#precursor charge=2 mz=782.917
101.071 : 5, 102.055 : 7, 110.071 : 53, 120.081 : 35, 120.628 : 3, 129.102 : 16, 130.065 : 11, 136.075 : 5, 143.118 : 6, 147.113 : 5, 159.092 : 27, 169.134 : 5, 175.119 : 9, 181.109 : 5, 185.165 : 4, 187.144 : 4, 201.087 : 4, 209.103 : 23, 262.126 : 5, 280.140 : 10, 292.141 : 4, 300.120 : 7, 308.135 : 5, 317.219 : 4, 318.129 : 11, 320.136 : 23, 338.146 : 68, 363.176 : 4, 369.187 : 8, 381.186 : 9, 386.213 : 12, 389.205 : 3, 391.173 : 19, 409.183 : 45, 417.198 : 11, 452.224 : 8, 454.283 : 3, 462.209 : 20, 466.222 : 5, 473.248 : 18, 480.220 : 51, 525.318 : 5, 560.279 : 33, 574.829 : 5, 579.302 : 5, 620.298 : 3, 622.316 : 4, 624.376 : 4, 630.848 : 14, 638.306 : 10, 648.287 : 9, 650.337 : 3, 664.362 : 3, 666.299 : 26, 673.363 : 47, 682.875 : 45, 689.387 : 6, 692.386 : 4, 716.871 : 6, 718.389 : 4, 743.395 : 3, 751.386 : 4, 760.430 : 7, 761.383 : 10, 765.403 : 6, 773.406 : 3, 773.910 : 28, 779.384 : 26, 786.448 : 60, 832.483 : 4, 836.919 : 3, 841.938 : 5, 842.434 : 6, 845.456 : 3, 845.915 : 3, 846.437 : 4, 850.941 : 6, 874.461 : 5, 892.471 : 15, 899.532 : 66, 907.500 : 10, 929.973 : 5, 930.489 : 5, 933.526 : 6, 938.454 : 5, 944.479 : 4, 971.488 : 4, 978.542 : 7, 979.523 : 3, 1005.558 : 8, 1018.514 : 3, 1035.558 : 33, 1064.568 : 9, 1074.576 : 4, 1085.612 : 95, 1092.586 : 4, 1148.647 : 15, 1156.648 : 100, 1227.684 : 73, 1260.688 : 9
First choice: EAHAAWLILSSPNR - 99%
Elemental formula: C70H109N21O20; Matched intensity: 73%; Taxon: Akkermansia muciniphila; Observed mass: 1563.819 Da
Ion assignments: y10 (1156.648); y9 (1085.612); y11 (1227.684); b3 (338.146); y8 (899.532); y7 (786.448); H immonium (110.071); b5 (480.220); y6 (673.363); y12++ (682.875); b4 (409.183); y5 (560.279); parent-H2O++ (773.910); W immonium (159.092); b7 (779.384); b6 (666.299); internal AH (209.103); b3-H2O (320.136); b5-H2O (462.209); b4-H2O (391.173); y4 (473.248); b8 (892.471); y3 (386.213); a6 (638.306); internal AHA (280.140); y1 (175.119); b6-H2O (648.287); b7-H2O++ (381.186); a5 (452.224); y3-NH3 (369.187); b9 (1005.558); a1 (102.055); b8-H2O (874.461); internal HAAW (466.222); internal AH-CO (181.109); b2 (201.087); y13++ (718.389); b10-H2O (1074.576); a7 (751.386); b10 (1092.586)

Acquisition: The origin of the sample is Akkermansia muciniphila ATCC BAA-835. Recorded for this sample: strain: MucT (ATCC BAA-835); material: cells; medium: basal medium; treatment: vehicle control; time: 12 h. Protease for the digest: trypsin. MS2 spectra: HCD, acquired on Orbitrap Exploris 480.